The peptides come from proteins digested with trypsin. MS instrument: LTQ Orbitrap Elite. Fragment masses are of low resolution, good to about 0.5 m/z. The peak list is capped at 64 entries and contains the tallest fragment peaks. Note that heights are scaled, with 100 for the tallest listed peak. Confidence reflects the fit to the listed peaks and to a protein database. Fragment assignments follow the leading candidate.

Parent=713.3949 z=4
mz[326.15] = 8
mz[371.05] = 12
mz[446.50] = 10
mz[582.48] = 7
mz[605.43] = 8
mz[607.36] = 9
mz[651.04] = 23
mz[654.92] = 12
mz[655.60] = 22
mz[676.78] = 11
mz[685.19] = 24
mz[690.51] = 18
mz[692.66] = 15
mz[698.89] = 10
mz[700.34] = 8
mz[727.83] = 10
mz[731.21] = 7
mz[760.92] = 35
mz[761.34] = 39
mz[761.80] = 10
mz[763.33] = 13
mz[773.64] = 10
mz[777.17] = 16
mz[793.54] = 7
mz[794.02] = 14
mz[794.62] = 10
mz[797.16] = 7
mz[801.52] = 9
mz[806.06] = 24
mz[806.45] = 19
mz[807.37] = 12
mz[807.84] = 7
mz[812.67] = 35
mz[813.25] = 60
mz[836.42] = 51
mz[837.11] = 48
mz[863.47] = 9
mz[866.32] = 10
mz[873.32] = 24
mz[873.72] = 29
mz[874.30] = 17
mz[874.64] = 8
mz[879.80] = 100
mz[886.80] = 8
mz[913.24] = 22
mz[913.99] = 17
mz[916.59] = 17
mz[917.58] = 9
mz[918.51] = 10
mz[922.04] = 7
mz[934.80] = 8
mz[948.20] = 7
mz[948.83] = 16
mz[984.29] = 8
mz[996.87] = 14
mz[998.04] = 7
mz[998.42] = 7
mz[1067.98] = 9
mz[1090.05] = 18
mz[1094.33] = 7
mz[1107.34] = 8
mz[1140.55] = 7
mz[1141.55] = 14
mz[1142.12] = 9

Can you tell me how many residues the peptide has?
28 residues long.

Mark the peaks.
326.15	b3-H2O+
698.89	b21+++
760.92	y22+++
794.02	y23+++
806.06	y15++
813.25	y24+++
836.42	y25+++
879.80	y26+++
1090.05	y21++
1140.55	y22++

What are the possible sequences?
LTEAGVTSVVGLLGTDSISRHPESLLAK (0.99)

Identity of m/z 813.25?
The peak at m/z 813.25 belongs to y24+++, i.e. the last 24 residues (GVTSVVGLLGTDSISRHPESLLAK), charge 3+.

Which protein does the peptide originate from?
Isoaspartyl dipeptidase (iadA, P39377), residues 92 to 119.

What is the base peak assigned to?
The signal at m/z 879.80 corresponds to y26+++, namely the last 26 residues (EAGVTSVVGLLGTDSISRHPESLLAK), charge 3+.